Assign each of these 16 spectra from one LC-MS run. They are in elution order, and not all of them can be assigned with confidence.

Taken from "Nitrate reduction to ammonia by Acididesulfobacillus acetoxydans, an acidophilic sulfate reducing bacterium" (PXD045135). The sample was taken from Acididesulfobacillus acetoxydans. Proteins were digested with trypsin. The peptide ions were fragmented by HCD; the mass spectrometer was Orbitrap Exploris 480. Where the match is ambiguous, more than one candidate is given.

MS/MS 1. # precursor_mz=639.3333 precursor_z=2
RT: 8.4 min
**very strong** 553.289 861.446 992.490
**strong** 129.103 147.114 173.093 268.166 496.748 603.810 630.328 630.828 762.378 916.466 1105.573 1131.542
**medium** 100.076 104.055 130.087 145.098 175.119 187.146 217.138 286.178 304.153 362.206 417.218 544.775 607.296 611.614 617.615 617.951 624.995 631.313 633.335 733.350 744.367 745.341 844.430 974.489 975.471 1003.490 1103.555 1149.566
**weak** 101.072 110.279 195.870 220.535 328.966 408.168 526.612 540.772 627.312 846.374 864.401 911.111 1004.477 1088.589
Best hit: ATIMVERDSQK, very high, 99%
PTMs: none; Monoisotopic mass: 1276.6445 Da; Precursor error: +5.9 ppm; Backbone bonds with an ion: 9 of 10; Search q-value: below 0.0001
Assigned peaks:
y8	992.49
y7	861.45
y9^2	553.29
b3-18	268.17
y6	762.38
y9	1105.57
y1	147.11
y1-18	129.10
b2	173.09
y8^2	496.75
b10	1131.54
b8	916.47
y10^2	603.81
precursor-18^2 iso1	630.83
precursor-18^2	630.33
y5	633.34
b3	286.18
y3	362.21
a2	145.10
y1-17	130.09
b9	1003.49
a10	1103.56
y6-18	744.37
b4	417.22
y9-17^2	544.78
imm(M)	104.06
imm(Q)	101.07

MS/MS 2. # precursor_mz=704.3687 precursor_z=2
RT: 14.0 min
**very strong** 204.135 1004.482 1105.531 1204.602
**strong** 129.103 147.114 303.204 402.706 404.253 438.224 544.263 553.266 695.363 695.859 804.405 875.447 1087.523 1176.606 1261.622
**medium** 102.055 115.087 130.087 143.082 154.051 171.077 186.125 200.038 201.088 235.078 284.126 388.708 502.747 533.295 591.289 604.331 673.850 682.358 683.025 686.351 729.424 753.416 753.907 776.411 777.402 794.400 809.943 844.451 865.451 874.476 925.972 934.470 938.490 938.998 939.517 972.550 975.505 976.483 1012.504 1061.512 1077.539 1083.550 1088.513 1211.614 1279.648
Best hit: RFTGENVAETVGK, very high, 99%
PTMs: none; Monoisotopic mass: 1406.7154 Da; Precursor error: +5.3 ppm; Backbone bonds with an ion: 7 of 12; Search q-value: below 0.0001
Assigned peaks:
y2	204.14
b9	1004.48
b11	1204.60
b10	1105.53
b7	804.41
y1-18	129.10
precursor-17^2	695.86
b8	875.45
a11	1176.61
b12	1261.62
b10-18	1087.52
y3	303.20
precursor-18^2	695.36
y4	404.25
b8^2	438.22
b10-18^2	544.26
b7^2	402.71
y1	147.11
b10^2	553.27
y2-18	186.13
b9^2	502.75
b10-17	1088.51
y1-17	130.09
a7	776.41
y5	533.30
y6	604.33
a10	1077.54
b5	591.29
imm(E)	102.06
a9	976.48
internal AE	201.09

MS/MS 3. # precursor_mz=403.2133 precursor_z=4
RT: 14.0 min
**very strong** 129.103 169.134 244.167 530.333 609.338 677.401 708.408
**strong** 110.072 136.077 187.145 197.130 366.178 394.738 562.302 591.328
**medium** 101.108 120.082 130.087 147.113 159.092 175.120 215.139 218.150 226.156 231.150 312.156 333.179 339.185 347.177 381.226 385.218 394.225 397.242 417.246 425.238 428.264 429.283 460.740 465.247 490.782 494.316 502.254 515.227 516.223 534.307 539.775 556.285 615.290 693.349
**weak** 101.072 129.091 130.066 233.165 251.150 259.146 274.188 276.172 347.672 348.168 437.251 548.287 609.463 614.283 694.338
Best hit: NRVADHINTGQWAK, high, 90%
PTMs: none; Monoisotopic mass: 1608.8121 Da; Precursor error: +7.4 ppm; Backbone bonds with an ion: 6 of 13; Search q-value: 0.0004
Assigned peaks:
y1-18	129.10
imm(H)	110.07
b8^2	460.74
y1	147.11
b6^2	347.18
b6	693.35
y1-17	130.09
b5	556.29
y2	218.15
b10^2	539.78
b9-18^2	502.25
imm(W)	159.09
imm(K)	101.11
imm(Q)	101.07

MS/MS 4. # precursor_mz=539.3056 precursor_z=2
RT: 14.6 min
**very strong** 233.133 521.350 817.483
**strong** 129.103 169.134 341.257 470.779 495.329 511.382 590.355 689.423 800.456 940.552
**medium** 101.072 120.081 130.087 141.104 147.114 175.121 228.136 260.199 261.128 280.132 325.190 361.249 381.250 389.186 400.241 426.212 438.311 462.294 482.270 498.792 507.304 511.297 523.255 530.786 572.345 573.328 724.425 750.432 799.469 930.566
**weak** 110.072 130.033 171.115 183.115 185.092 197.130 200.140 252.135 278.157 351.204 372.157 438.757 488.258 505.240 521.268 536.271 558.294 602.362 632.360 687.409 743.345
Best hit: M[Oxidation]IQVQTTLK, very high, 99%
PTMs: oxidation on M1; Monoisotopic mass: 1076.5900 Da; Precursor error: +6.2 ppm; Backbone bonds with an ion: 8 of 8; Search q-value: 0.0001
Assigned peaks:
a2	233.13
y7	817.48
y6	689.42
y7-17	800.46
y5	590.36
y1-18	129.10
precursor-64^2	507.30
b3	389.19
y1	147.11
y4	462.29
b2	261.13
y8	930.57
imm(Q)	101.07
y7-18	799.47
y5-17	573.33
y7-18^2	400.24
y2	260.20
y3	361.25
y1-17	130.09
b3-64	325.19
y5-18	572.35
internal QV	228.14
b4	488.26
b3-17	372.16
internal QV-28	200.14
b2-64	197.13

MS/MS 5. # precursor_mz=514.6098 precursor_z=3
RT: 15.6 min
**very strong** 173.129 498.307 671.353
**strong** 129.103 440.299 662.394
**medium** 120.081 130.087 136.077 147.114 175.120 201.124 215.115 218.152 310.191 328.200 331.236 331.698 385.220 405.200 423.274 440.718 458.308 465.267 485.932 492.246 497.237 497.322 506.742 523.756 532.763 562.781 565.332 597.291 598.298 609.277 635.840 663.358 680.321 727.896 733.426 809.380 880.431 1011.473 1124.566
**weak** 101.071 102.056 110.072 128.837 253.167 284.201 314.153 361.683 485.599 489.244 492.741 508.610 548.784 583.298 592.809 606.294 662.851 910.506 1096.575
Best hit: SLAERHDAPSFLAK, very high, 99%
PTMs: none; Monoisotopic mass: 1540.7998 Da; Precursor error: +5.0 ppm; Backbone bonds with an ion: 10 of 13; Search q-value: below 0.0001
Assigned peaks:
a2	173.13
y12^2	671.35
y1-18	129.10
y6	662.39
y1	147.11
y2	218.15
b2	201.12
y11^2	635.84
y1-17	130.09
b7^2	405.20
b8^2	440.72
imm(F)	120.08
b10^2	532.76
b10-18^2	523.76
y13^2	727.90
y7	733.43
b11-18^2	597.29
y5	565.33
y3	331.24
y6^2	331.70
b8	880.43
y13^3 iso1	485.93
b7	809.38
b11^2	606.29
y13^3	485.60
precursor-18^3	508.61
imm(E)	102.06
imm(H)	110.07
b9^2	489.24

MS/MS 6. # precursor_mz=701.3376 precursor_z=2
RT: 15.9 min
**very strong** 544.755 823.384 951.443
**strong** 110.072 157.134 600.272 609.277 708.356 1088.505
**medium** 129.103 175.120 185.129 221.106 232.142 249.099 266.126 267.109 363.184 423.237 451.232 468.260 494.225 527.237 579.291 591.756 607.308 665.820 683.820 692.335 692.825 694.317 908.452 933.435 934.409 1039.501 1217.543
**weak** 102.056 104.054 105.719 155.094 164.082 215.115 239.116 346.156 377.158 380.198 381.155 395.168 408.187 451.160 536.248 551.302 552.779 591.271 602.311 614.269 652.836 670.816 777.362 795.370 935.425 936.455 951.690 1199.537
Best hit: ALEHQDTLMMGR, very high, 99%
PTMs: none; Monoisotopic mass: 1400.6541 Da; Precursor error: +4.7 ppm; Backbone bonds with an ion: 11 of 11; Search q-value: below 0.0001
Assigned peaks:
y9^2	544.76
y8	951.44
y7	823.38
imm(H)	110.07
y6	708.36
y9	1088.51
y10^2	609.28
a2	157.13
y10-18^2	600.27
precursor-17^2	692.83
b4	451.23
b2	185.13
internal EH	267.11
y10	1217.54
a4	423.24
y4	494.23
precursor-18^2	692.34
b5	579.29
internal EH-18	249.10
y8-17	934.41
y2	232.14
y5	607.31
internal HQ	266.13
y3	363.18
y11^2	665.82
y1	175.12
b6	694.32
b9	1039.50
y8-18	933.44
b8	908.45
internal EH-28	239.12
imm(E)	102.06
internal EHQ	395.17
b7-18	777.36
y10-18	1199.54
imm(M)	104.05
y3-17	346.16
b7	795.37
internal LEH	380.20
internal EHQ-18	377.16
internal HQD	381.16
y2-17	215.12

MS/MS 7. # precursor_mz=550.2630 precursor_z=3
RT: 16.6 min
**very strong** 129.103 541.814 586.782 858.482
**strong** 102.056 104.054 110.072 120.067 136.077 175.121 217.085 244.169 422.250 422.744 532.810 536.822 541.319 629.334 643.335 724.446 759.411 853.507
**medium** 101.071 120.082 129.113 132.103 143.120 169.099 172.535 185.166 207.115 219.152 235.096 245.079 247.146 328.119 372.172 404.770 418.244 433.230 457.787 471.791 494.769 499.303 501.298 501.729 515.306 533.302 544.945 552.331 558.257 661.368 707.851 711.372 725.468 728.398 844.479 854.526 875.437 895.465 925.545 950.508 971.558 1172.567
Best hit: KKRDDEDDLGIEDT, high, 90%
PTMs: none; Monoisotopic mass: 1647.7588 Da; Precursor error: +5.1 ppm; Backbone bonds with an ion: 6 of 13; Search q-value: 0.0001
Assigned peaks:
b2^2	129.10
b10^2	586.78
b11^2	643.34
y2-18	217.09
y1	120.07
y1-18	102.06
b12^2	707.85
b8^2	501.73
y2	235.10
imm(R)	129.11
b10	1172.57

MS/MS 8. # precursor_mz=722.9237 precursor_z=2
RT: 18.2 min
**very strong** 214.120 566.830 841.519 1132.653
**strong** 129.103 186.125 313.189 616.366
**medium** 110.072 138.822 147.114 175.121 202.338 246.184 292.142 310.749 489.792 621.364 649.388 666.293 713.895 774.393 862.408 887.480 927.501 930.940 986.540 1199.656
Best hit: NVVPGHPNASLLVK, high, 90%
PTMs: none; Monoisotopic mass: 1443.8198 Da; Precursor error: +9.0 ppm; Backbone bonds with an ion: 6 of 13; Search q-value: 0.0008
Assigned peaks:
y11	1132.65
y11^2	566.83
b2	214.12
y8	841.52
a2	186.13
y1-18	129.10
y12^2	616.37
b3	313.19
y1	147.11
y9^2	489.79
imm(H)	110.07
internal PGH	292.14
b12	1199.66
y2	246.18

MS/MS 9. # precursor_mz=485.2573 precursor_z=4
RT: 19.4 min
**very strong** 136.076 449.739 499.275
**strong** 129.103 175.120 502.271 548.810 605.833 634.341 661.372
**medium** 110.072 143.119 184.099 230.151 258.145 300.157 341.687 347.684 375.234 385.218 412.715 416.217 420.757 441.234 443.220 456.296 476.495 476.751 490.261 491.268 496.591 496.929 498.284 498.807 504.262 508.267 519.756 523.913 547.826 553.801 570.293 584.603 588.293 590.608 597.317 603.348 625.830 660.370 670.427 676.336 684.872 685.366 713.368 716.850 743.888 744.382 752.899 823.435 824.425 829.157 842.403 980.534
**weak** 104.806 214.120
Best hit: TKGEPGTGNVVEAVRHMR, very high, 99%
PTMs: none; Monoisotopic mass: 1936.9901 Da; Precursor error: +5.1 ppm; Backbone bonds with an ion: 12 of 17; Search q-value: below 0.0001
Assigned peaks:
y8^2	499.28
y7^2	449.74
y11^2	634.34
y10^2	605.83
y9^2	548.81
y1	175.12
b6	570.29
b4	416.22
y6^2	385.22
y11-17^2	625.83
y8-18^2	490.26
b9	842.40
y14-18^2	752.90
y7^3	300.16
y13^2	713.37
y12^2	684.87
y14^3	508.27
y10-17^2	597.32
y3	443.22
b2	230.15
y7-17^2	441.23
imm(H)	110.07
internal NV	214.12
Apparently also in the isolation window: GSYGIDISR, charge 2, m/z 484.25; its peaks: y3 375.23, y5 603.35, y6 660.37, y7 823.44

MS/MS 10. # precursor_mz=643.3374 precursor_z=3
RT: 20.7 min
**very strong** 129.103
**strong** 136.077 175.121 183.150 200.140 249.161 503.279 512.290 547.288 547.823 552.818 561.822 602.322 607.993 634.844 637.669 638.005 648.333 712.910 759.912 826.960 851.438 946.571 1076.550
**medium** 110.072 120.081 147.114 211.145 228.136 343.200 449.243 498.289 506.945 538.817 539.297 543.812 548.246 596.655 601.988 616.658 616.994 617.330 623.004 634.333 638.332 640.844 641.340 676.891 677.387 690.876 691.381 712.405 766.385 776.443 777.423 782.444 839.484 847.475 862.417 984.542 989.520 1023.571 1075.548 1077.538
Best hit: [Gln->pyro-Glu]-QGLEHLAEKYKTGESVR, high, 90%
PTMs: cyclisation to pyroglutamate on the N-terminus; Monoisotopic mass: 1926.9799 Da; Precursor error: +5.4 ppm; Backbone bonds with an ion: 7 of 16; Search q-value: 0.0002
Assigned peaks:
y6	648.33
precursor-17^3 iso1	638.01
imm(Y)	136.08
precursor-17^3	637.67
y1	175.12
y5	547.29
imm(H)	110.07
b5	548.25
y7	776.44
y11^2	634.33
y12^2 iso1	691.38
b9	989.52
y12^2	690.88
b11^2	640.84

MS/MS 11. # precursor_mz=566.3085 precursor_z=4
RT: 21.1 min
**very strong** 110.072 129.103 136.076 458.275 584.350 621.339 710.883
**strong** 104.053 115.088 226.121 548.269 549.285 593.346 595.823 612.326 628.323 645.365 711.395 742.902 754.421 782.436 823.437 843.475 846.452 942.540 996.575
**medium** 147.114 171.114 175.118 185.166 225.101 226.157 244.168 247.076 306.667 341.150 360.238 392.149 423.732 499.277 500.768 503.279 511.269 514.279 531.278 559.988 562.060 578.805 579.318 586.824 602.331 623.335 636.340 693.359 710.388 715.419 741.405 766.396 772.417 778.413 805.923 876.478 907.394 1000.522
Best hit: HSTGKPFPQDPKVQLNEAIR, high, 90%
PTMs: none; Monoisotopic mass: 2261.1917 Da; Precursor error: +5.8 ppm; Backbone bonds with an ion: 9 of 19; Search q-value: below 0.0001
Assigned peaks:
imm(H)	110.07
y10^2	584.35
y13^2	754.42
b10^2	548.27
y7	843.48
y8	942.54
y6	715.42
y5	602.33
b2	225.10
internal PQD	341.15
b5	511.27
y13^3	503.28
b13^2	710.39
precursor-17^4	562.06
y15^2	876.48
y1	175.12
Apparently also in the isolation window: RSTIYPQMVGHTIAVHDGRK, charge 4, m/z 567.31; its peaks: y1 147.11, y3 360.24, b4 458.28, y5 612.33, b5 621.34, y6 711.40, y7 782.44, b7 846.45

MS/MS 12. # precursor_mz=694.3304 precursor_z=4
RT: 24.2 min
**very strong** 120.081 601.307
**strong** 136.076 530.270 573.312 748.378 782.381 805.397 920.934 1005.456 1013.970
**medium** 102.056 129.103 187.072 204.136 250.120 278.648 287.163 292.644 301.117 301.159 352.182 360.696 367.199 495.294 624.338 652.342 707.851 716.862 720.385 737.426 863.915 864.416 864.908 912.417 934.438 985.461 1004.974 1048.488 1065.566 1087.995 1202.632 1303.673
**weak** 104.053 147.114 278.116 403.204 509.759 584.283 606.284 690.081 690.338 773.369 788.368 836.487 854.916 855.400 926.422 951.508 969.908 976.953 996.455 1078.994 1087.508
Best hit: SRATNAFGENYMETHNDVLEKYGK, very high, 99%
PTMs: none; Monoisotopic mass: 2773.2766 Da; Precursor error: +5.7 ppm; Backbone bonds with an ion: 19 of 23; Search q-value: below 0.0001
Assigned peaks:
imm(F)	120.08
b6	601.31
y13^2	782.38
y17^2	1013.97
b7	748.38
y15^2	920.93
b8	805.40
b5	530.27
y17-17^2	1005.46
a6	573.31
imm(Y)	136.08
y14^2 iso1	864.42
y3	367.20
y14^2	863.92
y1-18	129.10
b9	934.44
y12^2	716.86
y15-17^2	912.42
y6	737.43
b10	1048.49
imm(E)	102.06
y5	624.34
b6-17^2	292.64
y4	495.29
internal GE	187.07
b6^2	301.16
y9	1065.57
y11^2	652.34
y6-17	720.39
y2	204.14
internal NY-28	250.12
y16^2	985.46
y12-18^2	707.85
y17-18^2	1004.97
internal GEN	301.12
y10	1202.63
y11	1303.67
y6-17^2	360.70
y18^2	1087.51
y7	836.49
y16-17^2	976.95
b11^2	606.28
b17^2	969.91
y14-18^2	854.92
precursor-17^4 iso1	690.34
precursor-17^4	690.08
y8	951.51
y13-18^2	773.37
b6-17	584.28
imm(M)	104.05
y18-17^2	1078.99
internal NY	278.12
b8^2	403.20
y1	147.11
b8-17	788.37
y14-17^2	855.40

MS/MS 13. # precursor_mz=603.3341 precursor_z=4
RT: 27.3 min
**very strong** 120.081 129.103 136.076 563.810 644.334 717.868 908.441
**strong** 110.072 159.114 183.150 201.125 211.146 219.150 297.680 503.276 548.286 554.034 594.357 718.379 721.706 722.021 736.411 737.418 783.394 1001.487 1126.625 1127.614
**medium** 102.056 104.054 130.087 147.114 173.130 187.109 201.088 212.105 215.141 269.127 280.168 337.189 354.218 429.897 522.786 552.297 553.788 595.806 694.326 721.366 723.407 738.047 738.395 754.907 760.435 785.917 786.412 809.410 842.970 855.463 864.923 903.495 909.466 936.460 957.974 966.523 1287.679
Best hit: ELLKQAGYPNGLPGVHPMVYVK, low, 60%; or other, low, 40%
Assigned peaks:
imm(Y)	136.08
y10^2	563.81
y1-18	129.10
b5-18	594.36
y10	1126.63
y14^3	503.28
imm(H)	110.07
y6	736.41
b5-18^2	297.68
imm(M)	104.05
a2	215.14
y1	147.11
internal PNG	269.13
b15-18^2	760.44
b8	903.50
y20^3	723.41
y1-17	130.09
a1	102.06

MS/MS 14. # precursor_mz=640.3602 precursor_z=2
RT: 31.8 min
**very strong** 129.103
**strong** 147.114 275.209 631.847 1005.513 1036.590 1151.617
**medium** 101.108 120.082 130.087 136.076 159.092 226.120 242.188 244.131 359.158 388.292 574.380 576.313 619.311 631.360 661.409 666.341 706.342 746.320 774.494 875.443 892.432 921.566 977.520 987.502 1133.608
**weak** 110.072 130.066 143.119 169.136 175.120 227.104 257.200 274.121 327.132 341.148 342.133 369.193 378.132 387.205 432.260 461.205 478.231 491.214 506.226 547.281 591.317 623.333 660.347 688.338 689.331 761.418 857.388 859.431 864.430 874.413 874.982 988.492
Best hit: KDDFLSWLKK, very high, 99%
PTMs: none; Monoisotopic mass: 1278.6972 Da; Precursor error: +6.7 ppm; Backbone bonds with an ion: 9 of 9; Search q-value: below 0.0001
Assigned peaks:
y1-18	129.10
y9	1151.62
precursor-17^2	631.85
b8	1005.51
y1	147.11
y8	1036.59
y2	275.21
y5	661.41
b7	892.43
y7	921.57
y6	774.49
b9	1133.61
precursor-18^2	631.36
y1-17	130.09
imm(F)	120.08
b2	244.13
b5	619.31
b3	359.16
y9^2	576.31
b2-18	226.12
internal LK	242.19
y3	388.29
a1	101.11
b6	706.34
imm(W)	159.09
a8	977.52
y4	574.38
b8-18	987.50
a5	591.32
y2-18	257.20
internal LSW	387.21
b7-18	874.41
a7	864.43
b2-17	227.10
b3-17	342.13
b4	506.23
internal DDF	378.13
b8-17	988.49
b6-18	688.34
a4	478.23
internal SW	274.12
b3-18	341.15
internal LSW-18	369.19
internal DDFL	491.21

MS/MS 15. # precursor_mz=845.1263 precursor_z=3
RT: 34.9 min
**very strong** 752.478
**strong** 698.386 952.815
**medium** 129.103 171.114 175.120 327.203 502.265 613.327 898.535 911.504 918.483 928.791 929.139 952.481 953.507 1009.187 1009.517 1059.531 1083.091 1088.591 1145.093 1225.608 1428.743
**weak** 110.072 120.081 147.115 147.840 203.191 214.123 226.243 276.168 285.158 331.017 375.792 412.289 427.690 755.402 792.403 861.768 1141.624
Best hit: LQRLGWQVEDLGNLNVPVPETR, high, 90%
PTMs: none; Monoisotopic mass: 2532.3449 Da; Precursor error: +4.8 ppm; Backbone bonds with an ion: 7 of 21; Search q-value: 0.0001
Assigned peaks:
y6	698.39
y4	502.27
y8	911.50
b16^2	918.48
b10	1225.61
internal LNV	327.20
b10^2	613.33
y1	175.12
b13^2	755.40
y2	276.17
internal LGN	285.16

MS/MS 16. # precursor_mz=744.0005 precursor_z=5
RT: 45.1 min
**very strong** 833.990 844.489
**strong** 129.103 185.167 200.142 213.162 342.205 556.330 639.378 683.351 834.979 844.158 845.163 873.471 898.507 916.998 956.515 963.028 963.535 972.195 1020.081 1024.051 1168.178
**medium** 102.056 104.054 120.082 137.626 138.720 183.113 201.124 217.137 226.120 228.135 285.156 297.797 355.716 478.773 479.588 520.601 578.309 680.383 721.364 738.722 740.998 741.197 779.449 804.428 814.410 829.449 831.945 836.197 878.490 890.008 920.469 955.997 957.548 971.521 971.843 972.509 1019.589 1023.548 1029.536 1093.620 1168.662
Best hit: NIGYGVVTPQLEEMFLEEPELVKQGGHYGIKLK, high, 90%
PTMs: none; Monoisotopic mass: 3714.9331 Da; Precursor error: +8.9 ppm; Backbone bonds with an ion: 8 of 32; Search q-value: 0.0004
Assigned peaks:
y15^2	833.99
internal ELV	342.21
a2	200.14
y17^2 iso1	963.54
y1-18	129.10
y15^3	556.33
y17^2	963.03
y16^2	898.51
imm(F)	120.08
b8	804.43
y16-17^2	890.01
b10	1029.54
y25^3	971.52
y18^2	1019.59
imm(E)	102.06
b2	228.14
imm(M)	104.05
b3	285.16